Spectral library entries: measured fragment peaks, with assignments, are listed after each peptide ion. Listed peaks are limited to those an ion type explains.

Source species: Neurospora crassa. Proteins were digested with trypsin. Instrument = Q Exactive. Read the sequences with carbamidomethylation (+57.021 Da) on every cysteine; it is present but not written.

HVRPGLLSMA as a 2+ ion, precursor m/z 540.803
104.05;93.1 Imm-M
110.07;100.0 Imm-H
143.12;6.4 int. GL-CO
171.11;13.5 int. GL
191.09;51.6 int. SM-CO
209.14;33.3 a2
219.08;17.6 int. SM
221.10;29.2 y2
237.13;21.3 b2
268.17;5.6 int. PGL
330.70;28.0 b6²⁺
376.21;7.0 b3-NH3
387.24;42.9 b7²⁺
393.23;20.0 b3
421.76;40.0 b8-H2O²⁺
430.76;45.7 b8²⁺
547.31;6.8 b5
632.40;27.0 a6
643.36;4.0 b6-NH3
660.39;65.4 b6
745.48;45.6 a7
773.48;35.2 b7
832.52;34.1 a8
842.50;66.3 b8-H2O
843.49;17.7 b8-NH3
844.47;21.2 y8
860.51;42.9 b8
943.55;23.0 y9
Assignment confidence: 0.99

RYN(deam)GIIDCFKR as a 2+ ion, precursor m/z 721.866
112.09;9.6 Imm-R-NH3
120.08;14.1 Imm-F
136.08;5.5 Imm-Y
157.11;10.7 y1-H2O
158.09;7.1 y1-NH3
175.12;54.3 y1
286.19;4.6 y2-NH3
292.18;7.9 a2
303.15;3.0 b2-NH3
320.17;14.1 b2
417.19;2.9 b3-H2O
418.17;17.1 b3-NH3
435.20;100.0 b3
593.29;3.6 y4-NH3
610.31;36.1 y4
712.86;3.2 precursor-H2O²⁺
713.35;12.1 precursor-NH3²⁺
725.35;2.3 y5
816.39;3.9 b7-NH3
833.42;15.3 b7
838.42;2.4 y6
991.50;6.2 y8-NH3
1008.53;61.9 y8
1105.54;2.9 y9-H2O
1123.56;8.8 y9
1268.61;5.7 b10
1286.62;3.6 y10
Assignment confidence: 0.99